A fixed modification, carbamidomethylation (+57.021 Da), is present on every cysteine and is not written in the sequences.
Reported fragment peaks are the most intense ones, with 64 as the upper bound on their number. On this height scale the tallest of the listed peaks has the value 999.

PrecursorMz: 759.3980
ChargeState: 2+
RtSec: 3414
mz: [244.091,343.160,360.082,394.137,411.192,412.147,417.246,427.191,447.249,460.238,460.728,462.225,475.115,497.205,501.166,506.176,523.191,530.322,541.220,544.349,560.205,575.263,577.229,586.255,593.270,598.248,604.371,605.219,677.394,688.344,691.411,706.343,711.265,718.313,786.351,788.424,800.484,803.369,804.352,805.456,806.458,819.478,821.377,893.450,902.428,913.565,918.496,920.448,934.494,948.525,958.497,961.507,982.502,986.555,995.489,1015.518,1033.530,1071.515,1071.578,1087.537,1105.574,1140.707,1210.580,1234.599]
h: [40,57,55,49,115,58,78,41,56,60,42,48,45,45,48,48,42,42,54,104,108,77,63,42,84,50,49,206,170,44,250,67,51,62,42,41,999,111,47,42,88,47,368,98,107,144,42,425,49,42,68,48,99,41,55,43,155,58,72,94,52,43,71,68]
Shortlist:
- DM[Oxidation]DNLIPVAISSVK | 0.90
Formula: C65H112N16O23S; Calculated monoisotopic mass: 1516.7807 Da; Error: +0.5 ppm; Explained intensity: 28%; Cleavages seen: 4 of 13; Order not shown by the fragments: D1-D3, N4-L5, P7-V8, A9-K14
Fragment annotation: 800.48 [y8+]; 605.22 [b5+]; 913.57 [y9+]; 577.23 [a5+]; 718.31 [b6+]; 343.16 [internal DNL]; 360.08 [b3-H2O+]; 604.37 [y6+]; 475.12 [b4-NH3+]; 1140.71 [y11+]

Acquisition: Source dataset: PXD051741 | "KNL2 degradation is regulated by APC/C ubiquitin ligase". Taxonomy: Arabidopsis thaliana. The sample: extract: IgG bead affinity purification, in-gel tryptic digest. Protease used: trypsin. Acquired on maXis.